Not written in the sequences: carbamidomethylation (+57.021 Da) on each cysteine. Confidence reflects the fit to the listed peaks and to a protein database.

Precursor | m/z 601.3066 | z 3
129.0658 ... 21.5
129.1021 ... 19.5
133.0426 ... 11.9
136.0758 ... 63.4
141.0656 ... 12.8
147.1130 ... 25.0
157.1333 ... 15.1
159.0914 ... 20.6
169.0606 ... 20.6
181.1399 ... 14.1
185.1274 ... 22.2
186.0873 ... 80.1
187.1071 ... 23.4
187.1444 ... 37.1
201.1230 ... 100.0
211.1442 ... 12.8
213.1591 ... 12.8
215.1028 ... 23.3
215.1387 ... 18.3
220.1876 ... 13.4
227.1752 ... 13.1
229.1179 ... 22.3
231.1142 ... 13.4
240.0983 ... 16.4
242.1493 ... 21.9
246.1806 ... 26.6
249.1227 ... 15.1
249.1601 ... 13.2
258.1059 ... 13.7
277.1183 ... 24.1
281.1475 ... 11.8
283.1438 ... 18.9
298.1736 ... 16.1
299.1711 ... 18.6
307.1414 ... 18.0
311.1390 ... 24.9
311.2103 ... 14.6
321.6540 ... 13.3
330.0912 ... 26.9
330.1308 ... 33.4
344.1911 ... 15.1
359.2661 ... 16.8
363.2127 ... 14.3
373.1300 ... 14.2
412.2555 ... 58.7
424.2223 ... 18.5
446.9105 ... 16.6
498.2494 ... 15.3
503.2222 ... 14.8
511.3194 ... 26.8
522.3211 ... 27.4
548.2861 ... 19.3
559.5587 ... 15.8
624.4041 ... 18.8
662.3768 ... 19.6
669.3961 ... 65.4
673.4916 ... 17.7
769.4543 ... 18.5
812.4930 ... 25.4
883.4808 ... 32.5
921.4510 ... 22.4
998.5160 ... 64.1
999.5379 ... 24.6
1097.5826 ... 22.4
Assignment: GQLTSSMVDDVFYIVK
Estimated probability: 0.99
Could also be: none close
Elemental formula: C81H128N18O26S
Precursor error: +0.7 ppm
Intensity explained: 34%
Protein: Conserved oligomeric Golgi complex subunit 4 (COG4, Q9H9E3)
Species: Homo sapiens
Residues the ladder does not order: G1-Q2, T4-M7, D10-V11
Identified fragments: 129.1021 = y1-H2O, 136.0758 = Imm-Y, 147.1130 = y1, 169.0606 = b2-NH3, 186.0873 = b2, 246.1806 = y2, 299.1711 = b3, 330.1308 = internal-VDD, 359.2661 = y3, 424.2223 = internal-FYI, 522.3211 = y4, 669.3961 = y5, 883.4808 = y7, 998.5160 = y8, 1097.5826 = y9

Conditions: The sample was taken from Homo sapiens. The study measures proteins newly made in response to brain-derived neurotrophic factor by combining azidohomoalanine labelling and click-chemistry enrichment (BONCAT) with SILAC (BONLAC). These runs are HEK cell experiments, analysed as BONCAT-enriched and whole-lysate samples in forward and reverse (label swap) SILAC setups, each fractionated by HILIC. The proteins underwent trypsin digestion. Fragmented by HCD.